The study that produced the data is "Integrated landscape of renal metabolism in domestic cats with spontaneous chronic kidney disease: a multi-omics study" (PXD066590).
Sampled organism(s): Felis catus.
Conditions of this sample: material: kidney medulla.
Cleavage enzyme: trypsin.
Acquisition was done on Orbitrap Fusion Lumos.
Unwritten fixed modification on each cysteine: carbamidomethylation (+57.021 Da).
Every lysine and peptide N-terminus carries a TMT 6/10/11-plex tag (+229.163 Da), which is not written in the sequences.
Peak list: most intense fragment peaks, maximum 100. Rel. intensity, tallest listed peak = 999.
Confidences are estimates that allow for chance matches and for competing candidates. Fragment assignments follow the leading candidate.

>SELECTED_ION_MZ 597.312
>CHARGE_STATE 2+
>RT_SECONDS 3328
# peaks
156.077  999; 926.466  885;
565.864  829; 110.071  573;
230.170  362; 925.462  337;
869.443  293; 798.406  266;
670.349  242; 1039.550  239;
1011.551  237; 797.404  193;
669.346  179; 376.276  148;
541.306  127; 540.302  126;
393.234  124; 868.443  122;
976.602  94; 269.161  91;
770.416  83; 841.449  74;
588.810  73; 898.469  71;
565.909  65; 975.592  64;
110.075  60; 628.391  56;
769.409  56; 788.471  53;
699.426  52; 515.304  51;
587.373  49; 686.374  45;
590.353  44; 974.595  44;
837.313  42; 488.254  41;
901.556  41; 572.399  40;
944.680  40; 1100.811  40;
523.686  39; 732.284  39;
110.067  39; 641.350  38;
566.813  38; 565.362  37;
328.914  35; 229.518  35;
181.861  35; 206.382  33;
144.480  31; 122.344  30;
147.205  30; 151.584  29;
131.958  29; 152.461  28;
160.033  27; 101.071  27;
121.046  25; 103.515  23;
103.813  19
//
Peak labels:
m/z 156.077: y1 +H
m/z 269.161: y2 +L
m/z 393.234: b1 +Y
m/z 540.302: b2 +F
m/z 669.346: b3 +E
m/z 797.404: b4 +Q
m/z 868.443: b5 +A
m/z 925.462: b6 +G
m/z 641.350: a3
m/z 769.409: a4
m/z 101.071: imm. Q
m/z 110.071: imm. H
m/z 230.170: cleaved tag
Peptide matches: {"YFEQAGLH": 0.99}
Modified residues: only the fixed ones
Chemical formula: C53[13C]4H81N12[15N]O15
Monoisotopic mass: 1192.6080 Da
Matched intensity: 39%
Backbone bonds with an ion: 7 of 7
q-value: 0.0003
Measured neutral mass: 1192.609 Da
Residues whose order the peaks leave open: none